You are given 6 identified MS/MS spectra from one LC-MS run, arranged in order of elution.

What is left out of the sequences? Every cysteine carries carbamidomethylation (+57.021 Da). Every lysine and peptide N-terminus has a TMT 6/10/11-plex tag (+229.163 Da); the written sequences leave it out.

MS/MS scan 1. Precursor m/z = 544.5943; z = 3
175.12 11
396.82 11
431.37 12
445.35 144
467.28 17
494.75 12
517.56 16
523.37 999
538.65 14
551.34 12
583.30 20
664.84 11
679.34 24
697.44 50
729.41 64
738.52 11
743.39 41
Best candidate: RPYQDM[+15.9949]EYER, 0.90
PTMs: oxidation on M6 | Formula: C67[13C]4H107N18[15N]O23S | Order taken from the database: R1-D5, M6-E9
What each peak is:
- 445.35: b5++
- 729.41: b9++
- 743.39: y5+

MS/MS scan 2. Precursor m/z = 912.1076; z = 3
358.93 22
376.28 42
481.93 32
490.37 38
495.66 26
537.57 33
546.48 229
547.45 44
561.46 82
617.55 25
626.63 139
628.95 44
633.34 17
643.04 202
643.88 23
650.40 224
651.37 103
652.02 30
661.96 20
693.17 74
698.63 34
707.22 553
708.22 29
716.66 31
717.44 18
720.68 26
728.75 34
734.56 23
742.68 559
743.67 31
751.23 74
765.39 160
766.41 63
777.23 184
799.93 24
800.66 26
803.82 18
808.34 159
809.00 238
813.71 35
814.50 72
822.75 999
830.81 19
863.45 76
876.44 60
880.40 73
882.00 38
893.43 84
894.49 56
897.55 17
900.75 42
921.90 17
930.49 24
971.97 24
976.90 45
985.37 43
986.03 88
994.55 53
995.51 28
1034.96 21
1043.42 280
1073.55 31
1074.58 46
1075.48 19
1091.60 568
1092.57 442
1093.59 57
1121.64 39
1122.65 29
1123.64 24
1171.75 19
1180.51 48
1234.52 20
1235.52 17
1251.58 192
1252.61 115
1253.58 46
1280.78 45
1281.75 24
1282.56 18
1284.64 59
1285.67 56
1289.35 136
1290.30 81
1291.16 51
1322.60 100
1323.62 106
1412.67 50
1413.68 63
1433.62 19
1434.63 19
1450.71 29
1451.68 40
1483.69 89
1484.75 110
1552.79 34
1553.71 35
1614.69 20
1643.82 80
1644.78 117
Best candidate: KENCMYQACPTQDCNK, 0.99
PTMs: only the fixed ones | Formula: C104[13C]12H187N28[15N]3O36S4 | Order taken from the database: K1-M5
What each peak is:
- 376.28: y1+
- 490.37: y2+
- 546.48: y7++
- 561.46: b5++
- 626.63: y8++
- 643.04: b6++
- 650.40: y3+
- 651.37: y3+ M+1
- 661.96: y9++
- 707.22: b7++
- 742.68: b8++
- 765.39: y4+
- 766.41: y4+ M+1
- 822.75: b9++
- 876.44: y5-NH3+
- 893.43: y5+
- 894.49: y5+ M+1
- 994.55: y6+
- 995.51: y6+ M+1
- 1043.42: b13++
- 1073.55: y7-H2O+
- 1091.60: y7+
- 1092.57: y7+ M+1
- 1121.64: b5+
- 1122.65: b5+ M+1
- 1234.52: y8-NH3+
- 1235.52: y8-NH3+ M+1
- 1251.58: y8+
- 1252.61: y8+ M+1
- 1284.64: b6+
- 1285.67: b6+ M+1
- 1322.60: y9+
- 1412.67: b7+
- 1450.71: y10+
- 1483.69: b8+
- 1643.82: b9+

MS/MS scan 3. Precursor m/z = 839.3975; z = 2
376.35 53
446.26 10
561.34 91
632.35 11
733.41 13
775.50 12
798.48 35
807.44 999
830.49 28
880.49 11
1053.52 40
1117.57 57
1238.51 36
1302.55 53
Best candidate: SEDATFM[+15.9949]CDK, 0.99
PTMs: oxidation on M7 | Formula: C64[13C]8H114N14[15N]2O25S2 | Order taken from the database: S1-E2, M7-D9
What each peak is:
- 376.35: y1+
- 446.26: b2+
- 561.34: b3+
- 632.35: b4+
- 733.41: b5+
- 798.48: y4+
- 830.49: p-H2O++
- 880.49: b6+
- 1117.57: y7+
- 1302.55: b9+

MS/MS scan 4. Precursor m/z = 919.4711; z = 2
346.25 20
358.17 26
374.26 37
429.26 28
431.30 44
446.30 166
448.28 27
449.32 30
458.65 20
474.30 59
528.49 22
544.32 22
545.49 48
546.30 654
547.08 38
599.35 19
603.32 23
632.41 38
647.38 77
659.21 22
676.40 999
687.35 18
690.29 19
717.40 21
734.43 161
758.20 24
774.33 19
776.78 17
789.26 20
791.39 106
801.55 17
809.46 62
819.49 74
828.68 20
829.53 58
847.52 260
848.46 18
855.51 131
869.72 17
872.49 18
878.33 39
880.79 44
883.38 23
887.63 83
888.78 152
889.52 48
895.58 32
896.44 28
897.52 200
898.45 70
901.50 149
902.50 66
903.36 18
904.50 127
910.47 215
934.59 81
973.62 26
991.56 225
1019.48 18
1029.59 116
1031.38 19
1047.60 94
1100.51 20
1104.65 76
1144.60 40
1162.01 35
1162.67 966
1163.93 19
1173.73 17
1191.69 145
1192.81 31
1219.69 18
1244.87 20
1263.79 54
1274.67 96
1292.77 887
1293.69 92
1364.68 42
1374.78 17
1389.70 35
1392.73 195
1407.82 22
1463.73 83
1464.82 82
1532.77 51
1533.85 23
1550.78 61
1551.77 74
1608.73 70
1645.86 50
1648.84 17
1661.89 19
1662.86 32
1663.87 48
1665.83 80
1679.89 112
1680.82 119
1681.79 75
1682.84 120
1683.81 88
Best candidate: GSGDTSISIDTEASIR, 0.99
PTMs: only the fixed ones | Formula: C72[13C]4H129N20[15N]O31 | Order taken from the database: none
What each peak is:
- 346.25: a2+
- 358.17: y3-NH3+
- 374.26: b2+
- 429.26: y4-NH3+
- 431.30: b3+
- 446.30: y4+
- 546.30: b4+
- 647.38: b5+
- 676.40: y6+
- 717.40: b6-NH3+
- 734.43: b6+
- 791.39: y7+
- 819.49: a7+
- 829.53: b7-H2O+
- 847.52: b7+
- 848.46: b7+ M+1
- 904.50: y8+
- 910.47: p-H2O++
- 934.59: b8+
- 973.62: y9-H2O+
- 991.56: y9+
- 1029.59: b9-H2O+
- 1047.60: b9+
- 1104.65: y10+
- 1144.60: b10-H2O+
- 1162.67: b10+
- 1191.69: y11+
- 1192.81: y11+ M+1
- 1263.79: b11+
- 1274.67: y12-H2O+
- 1292.77: y12+
- 1293.69: y12+ M+1
- 1364.68: a12+
- 1389.70: y13-H2O+
- 1392.73: b12+
- 1407.82: y13+
- 1463.73: b13+
- 1532.77: b14-H2O+
- 1550.78: b14+
- 1551.77: y15+
- 1645.86: b15-H2O+
- 1663.87: b15+

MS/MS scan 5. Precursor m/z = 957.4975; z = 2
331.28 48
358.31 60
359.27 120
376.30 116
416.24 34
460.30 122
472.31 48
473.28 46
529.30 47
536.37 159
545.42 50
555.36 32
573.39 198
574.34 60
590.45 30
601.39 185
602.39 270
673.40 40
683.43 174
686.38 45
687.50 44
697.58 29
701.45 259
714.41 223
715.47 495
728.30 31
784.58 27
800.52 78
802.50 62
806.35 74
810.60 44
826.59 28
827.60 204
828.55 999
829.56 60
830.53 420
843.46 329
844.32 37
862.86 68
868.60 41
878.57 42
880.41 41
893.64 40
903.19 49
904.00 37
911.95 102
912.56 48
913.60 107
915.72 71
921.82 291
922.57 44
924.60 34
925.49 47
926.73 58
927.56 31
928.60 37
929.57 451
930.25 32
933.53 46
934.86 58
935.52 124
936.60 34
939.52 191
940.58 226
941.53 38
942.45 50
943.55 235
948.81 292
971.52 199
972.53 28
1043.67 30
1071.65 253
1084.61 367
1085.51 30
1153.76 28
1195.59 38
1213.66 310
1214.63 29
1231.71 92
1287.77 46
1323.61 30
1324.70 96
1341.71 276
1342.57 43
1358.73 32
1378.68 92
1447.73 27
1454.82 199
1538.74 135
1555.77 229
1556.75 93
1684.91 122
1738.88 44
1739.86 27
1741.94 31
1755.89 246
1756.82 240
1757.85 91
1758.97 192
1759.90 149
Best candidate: ETLQELQCFCK, 0.99
PTMs: only the fixed ones | Formula: C77[13C]8H138N18[15N]2O25S2 | Order taken from the database: none
What each peak is:
- 331.28: a1+
- 358.31: y1-H2O+
- 359.27: b1+
- 376.30: y1+
- 460.30: b2+
- 536.37: y2+
- 545.42: a3+
- 555.36: b3-H2O+
- 573.39: b3+
- 574.34: b3+ M+1
- 673.40: a4+
- 683.43: y3+ or b4-H2O+
- 701.45: b4+
- 802.50: a5+
- 830.53: b5+
- 843.46: y4+
- 844.32: y4+ M+1
- 925.49: b6-H2O+
- 943.55: b6+
- 948.81: p-H2O++
- 971.52: y5+
- 972.53: y5+ M+1
- 1043.67: a7+
- 1071.65: b7+
- 1084.61: y6+
- 1085.51: y6+ M+1
- 1195.59: y7-H2O+
- 1213.66: y7+
- 1231.71: b8+
- 1323.61: y8-H2O+
- 1324.70: y8-NH3+
- 1341.71: y8+
- 1342.57: y8+ M+1
- 1378.68: b9+
- 1454.82: y9+
- 1538.74: b10+
- 1555.77: y10+
- 1556.75: y10+ M+1

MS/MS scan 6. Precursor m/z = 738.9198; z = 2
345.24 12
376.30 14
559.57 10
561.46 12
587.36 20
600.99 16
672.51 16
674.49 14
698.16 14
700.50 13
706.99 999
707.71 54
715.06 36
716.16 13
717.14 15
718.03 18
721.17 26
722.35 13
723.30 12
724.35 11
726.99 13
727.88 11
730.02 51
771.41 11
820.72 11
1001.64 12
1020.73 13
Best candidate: DLEIM[+15.9949]QILTR, 0.90
PTMs: oxidation on M5 | Formula: C61[13C]4H114N15[15N]O20S | Order taken from the database: D1-R10
What each peak is:
- 730.02: p-H2O++

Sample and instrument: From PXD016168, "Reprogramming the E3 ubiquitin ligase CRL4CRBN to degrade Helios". Taxon: Homo sapiens. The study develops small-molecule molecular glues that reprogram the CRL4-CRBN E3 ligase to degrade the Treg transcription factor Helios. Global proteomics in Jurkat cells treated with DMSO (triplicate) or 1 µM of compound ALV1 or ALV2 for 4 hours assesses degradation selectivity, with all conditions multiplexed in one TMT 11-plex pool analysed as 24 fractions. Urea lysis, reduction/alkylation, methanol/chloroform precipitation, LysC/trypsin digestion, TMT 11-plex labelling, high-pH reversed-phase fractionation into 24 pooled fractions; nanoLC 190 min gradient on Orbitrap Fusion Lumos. Sample details: run type: fraction series; strain: Jurkat; material: cells; health: T-cell acute lymphoblastic leukemia cell line; time: 4 hours; tmt channels: vehicle (DMSO) x3, ALV1 1 µM, ALV2 1 µM; fraction: 10. Protease used: trypsin. Precursors were fragmented using CID; instrument: Orbitrap Fusion Lumos. Fragments were measured at unit resolution, so match them within 0.5 m/z.